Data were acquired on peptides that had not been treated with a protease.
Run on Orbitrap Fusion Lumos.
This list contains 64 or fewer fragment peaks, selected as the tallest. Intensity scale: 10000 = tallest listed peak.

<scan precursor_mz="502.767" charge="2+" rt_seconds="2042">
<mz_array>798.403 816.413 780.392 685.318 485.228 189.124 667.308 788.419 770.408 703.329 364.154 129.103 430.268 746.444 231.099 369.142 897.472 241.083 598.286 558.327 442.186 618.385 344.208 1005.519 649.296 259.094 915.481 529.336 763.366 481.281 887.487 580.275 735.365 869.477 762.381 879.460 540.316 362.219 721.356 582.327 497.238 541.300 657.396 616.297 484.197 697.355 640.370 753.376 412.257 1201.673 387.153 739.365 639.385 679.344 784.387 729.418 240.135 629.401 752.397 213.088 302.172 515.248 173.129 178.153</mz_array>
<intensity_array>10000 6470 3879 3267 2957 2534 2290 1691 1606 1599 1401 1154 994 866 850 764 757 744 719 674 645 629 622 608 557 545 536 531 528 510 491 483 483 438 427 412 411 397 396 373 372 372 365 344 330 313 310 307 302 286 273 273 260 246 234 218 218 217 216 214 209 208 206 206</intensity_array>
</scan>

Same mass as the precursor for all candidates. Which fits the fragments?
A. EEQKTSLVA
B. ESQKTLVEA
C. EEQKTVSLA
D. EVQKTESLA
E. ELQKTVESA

Option A: EEQKTSLVA.

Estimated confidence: confident
Peak assignments:
| m/z | ion |
|---|---|
| 798.403 | b7-18 |
| 816.413 | b7 |
| 685.318 | b6-18 |
| 189.124 | y2 |
| 788.419 | a7 |
| 703.329 | b6 |
| 430.268 | int(KTSL) |
| 746.444 | y7 |
| 231.099 | a2 |
| 369.142 | b3-18 |
| 897.472 | b8-18 |
| 241.083 | b2-18 |
| 598.286 | b5-18 |
| 618.385 | y6 |
| 259.094 | b2 |
| 915.481 | b8 |
| 887.487 | a8 |
| 497.238 | b4-18 |
| 616.297 | b5 |
| 387.153 | b3 |
| 729.418 | y7-17 |
| 302.172 | int(TSL) |
| 515.248 | b4 |